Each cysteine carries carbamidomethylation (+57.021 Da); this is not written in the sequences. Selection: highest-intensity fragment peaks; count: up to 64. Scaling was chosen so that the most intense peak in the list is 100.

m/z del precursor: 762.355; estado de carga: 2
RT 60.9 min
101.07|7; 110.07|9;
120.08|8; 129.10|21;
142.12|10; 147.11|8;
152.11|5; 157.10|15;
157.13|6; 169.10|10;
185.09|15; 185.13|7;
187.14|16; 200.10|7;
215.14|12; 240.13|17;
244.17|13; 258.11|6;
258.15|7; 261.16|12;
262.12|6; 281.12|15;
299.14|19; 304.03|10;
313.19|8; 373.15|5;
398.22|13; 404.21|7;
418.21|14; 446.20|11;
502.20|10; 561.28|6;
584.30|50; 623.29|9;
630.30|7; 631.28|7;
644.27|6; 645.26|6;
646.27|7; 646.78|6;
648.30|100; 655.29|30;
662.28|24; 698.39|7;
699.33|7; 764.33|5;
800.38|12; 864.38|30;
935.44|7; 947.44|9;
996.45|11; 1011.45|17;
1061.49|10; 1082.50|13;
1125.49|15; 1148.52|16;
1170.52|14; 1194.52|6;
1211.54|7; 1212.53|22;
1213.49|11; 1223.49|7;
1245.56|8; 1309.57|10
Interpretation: LTPSNFTDPM[Oxidation]QEK
Confidence: 99%
PTMs: oxidation on M10 | Bond coverage: 8 of 12 | Protein: Membrane protein insertase YidC (yidC, A0AAI8MNE4) | Residues: 510-522 | Species: Helicobacter cinaedi | Measured neutral mass: 1522.695 Da | Order not shown by the fragments: L1-T2, T7-D8, P9-M10, Q11-E12
Ions assigned:
101.07|7 = imm. Q; 110.07|9 = none;
120.08|8 = imm. F; 129.10|21 = y1-H2O;
142.12|10 = none; 147.11|8 = y1;
152.11|5 = none; 157.10|15 = none;
157.13|6 = none; 169.10|10 = none;
185.09|15 = none; 185.13|7 = none;
187.14|16 = a2; 200.10|7 = none;
215.14|12 = b2; 240.13|17 = none;
244.17|13 = none; 258.11|6 = none;
258.15|7 = y2-H2O; 261.16|12 = none;
262.12|6 = none; 281.12|15 = PSN-H2O internal;
299.14|19 = PSN internal; 304.03|10 = none;
313.19|8 = none; 373.15|5 = PM[Oxidation]Q internal;
398.22|13 = none; 404.21|7 = y3;
418.21|14 = none; 446.20|11 = PSNF internal;
502.20|10 = PM[Oxidation]QE internal; 561.28|6 = none;
584.30|50 = y5-CH4SO; 623.29|9 = y11-CH4SO²⁺;
630.30|7 = y5-H2O; 631.28|7 = none;
644.27|6 = none; 645.26|6 = none;
646.27|7 = none; 646.78|6 = y11-NH3²⁺;
648.30|100 = y5; 655.29|30 = y11²⁺;
662.28|24 = PSNFTD internal; 698.39|7 = none;
699.33|7 = y6-CH4SO; 764.33|5 = none;
800.38|12 = y7-CH4SO; 864.38|30 = y7;
935.44|7 = none; 947.44|9 = y8-CH4SO;
996.45|11 = none; 1011.45|17 = y8;
1061.49|10 = y9-CH4SO; 1082.50|13 = none;
1125.49|15 = y9; 1148.52|16 = y10-CH4SO;
1170.52|14 = none; 1194.52|6 = y10-H2O;
1211.54|7 = none; 1212.53|22 = y10;
1213.49|11 = none; 1223.49|7 = none;
1245.56|8 = none; 1309.57|10 = y11
Likely interfering peptide: IAQEFCTLYHNK (2+), giving b2 185.13, y2 261.16, b3 313.19, y3 398.22, y4 561.28, y7 935.44, y8 1082.50

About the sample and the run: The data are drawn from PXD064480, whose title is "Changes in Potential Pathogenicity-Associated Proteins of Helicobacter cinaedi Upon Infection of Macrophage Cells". The material is from Helicobacter cinaedi CCUG 18818 = ATCC BAA-847. The sample: strain: ATCC BAA-847. Cleavage enzyme: trypsin. MS instrument: Q Exactive HF.